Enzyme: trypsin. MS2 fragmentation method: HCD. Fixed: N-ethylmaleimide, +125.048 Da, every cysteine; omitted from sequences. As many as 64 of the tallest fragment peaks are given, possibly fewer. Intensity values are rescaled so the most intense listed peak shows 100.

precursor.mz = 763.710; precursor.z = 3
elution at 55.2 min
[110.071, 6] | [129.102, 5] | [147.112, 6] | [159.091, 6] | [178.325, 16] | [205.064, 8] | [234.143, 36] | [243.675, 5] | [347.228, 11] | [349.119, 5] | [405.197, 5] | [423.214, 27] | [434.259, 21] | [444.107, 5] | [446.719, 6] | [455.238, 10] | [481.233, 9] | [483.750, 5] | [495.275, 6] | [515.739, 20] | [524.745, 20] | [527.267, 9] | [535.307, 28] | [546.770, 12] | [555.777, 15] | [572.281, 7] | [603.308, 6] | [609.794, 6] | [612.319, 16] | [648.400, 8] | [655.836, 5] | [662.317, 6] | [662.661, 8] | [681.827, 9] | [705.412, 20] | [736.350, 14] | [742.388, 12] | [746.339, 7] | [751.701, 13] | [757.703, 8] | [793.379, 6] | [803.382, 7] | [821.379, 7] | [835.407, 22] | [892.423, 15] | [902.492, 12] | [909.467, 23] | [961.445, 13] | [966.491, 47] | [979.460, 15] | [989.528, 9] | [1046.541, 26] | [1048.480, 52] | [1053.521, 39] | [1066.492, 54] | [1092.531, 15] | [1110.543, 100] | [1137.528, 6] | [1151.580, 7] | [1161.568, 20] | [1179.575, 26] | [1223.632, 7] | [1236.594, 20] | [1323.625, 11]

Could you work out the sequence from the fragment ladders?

The precursor at m/z 763.710, charge 3+, has a neutral mass of 2288.108 Da.

y series, read from the C-terminus, beginning at water plus a proton (19.018):
y1 147.112: +128.094 = K
y2 234.143: +87.031 = S
y3 347.228: +113.085 = L/I
y4 434.259: +87.031 = S
y5 535.307: +101.048 = T
y6 648.400: +113.093 = L/I
y7 705.412: +57.012 = G
y9 909.467: +204.055 = a gap that could be G + M(+15.99)
y10 966.491: +57.024 = G
y11 1053.521: +87.030 = S
y12 1110.543: +57.022 = G
y13 1223.632: +113.089 = L/I
Gap from the last y ion to MH+: 1065.48 = an open gap

b series from the N-terminal end, starting value H+ (1.007):
b 423.214: +422.207 = an open gap
b 736.350: +313.136 = an open gap
b 835.407: +99.057 = V
b 892.423: +57.016 = G
b 979.460: +87.037 = S
b 1066.492: +87.032 = S
b 1179.575: +113.083 = L/I
b 1236.594: +57.019 = G
b 1323.625: +87.031 = S

Combined: <gap 422.207><gap 313.136>VGSSLGSG<gap 204.055>GLTSLSK. These steps give only the mass of each gap. I and L are not distinguished.

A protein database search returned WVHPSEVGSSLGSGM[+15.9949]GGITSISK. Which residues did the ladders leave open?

WVH weighs 422.207, for the gap of 422.207.
PSE weighs 313.127, for the gap of 313.136.
M[+15.9949]G weighs 204.057, for the gap of 204.055.
Whole peptide: calculated 2288.111 Da, measured 2288.108.

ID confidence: firm
Peak annotations: y12 (1110.543), b10 (1066.492), b10-18 (1048.480), y10 (966.491), y11 (1053.521), y2 (234.143), y5 (535.307), b3 (423.214), y12-64 (1046.541), b11 (1179.575), y9 (909.467), b7 (835.407), y4 (434.259), b11-18 (1161.568), y7 (705.412), b10-18(2+) (524.745), b12 (1236.594), y13(2+) (612.319), y12(2+) (555.777), b8 (892.423), b9 (979.460), y12-18 (1092.531), b6 (736.350), b9-18 (961.445), y10-64 (902.492), y12-18(2+) (546.770), b13 (1323.625), y3 (347.228), y9(2+) (455.238), b9-18(2+) (481.233), y11(2+) (527.267), b14-18(2+) (681.827), y11-64 (989.528), y6 (648.400), parent-18(3+) (757.703), internal GM[+15.9949] (205.064), b17(2+) (821.379), a11 (1151.580), y13 (1223.632), b13(2+) (662.317), b8(2+) (446.719), imm H (110.071), y1 (147.112), imm W (159.091), y13-18(2+) (603.308), b12-18(2+) (609.794), b3-18 (405.197), y1-18 (129.102), y14(2+) (655.836), y10(2+) (483.750), internal GSGM[+15.9949] (349.119)